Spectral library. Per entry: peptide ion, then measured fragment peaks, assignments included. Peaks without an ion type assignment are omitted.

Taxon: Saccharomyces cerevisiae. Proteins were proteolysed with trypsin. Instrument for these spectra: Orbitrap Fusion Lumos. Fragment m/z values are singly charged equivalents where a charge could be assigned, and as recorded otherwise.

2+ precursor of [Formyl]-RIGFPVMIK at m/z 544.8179
185.103 3 b1
197.129 2 int PV
242.187 3 y2-H2O
260.197 22 y2
338.183 3 b3-NH3
349.703 5 b6++
391.238 9 y3
474.283 3 a4
485.252 2 b4-NH3
502.278 25 b4
587.359 5 y5
599.331 17 b5
670.404 22 a6
698.400 75 b6
791.450 4 y7
801.445 37 a7
829.440 100 b7
914.529 39 a8
942.524 28 b8
Match probability: 0.85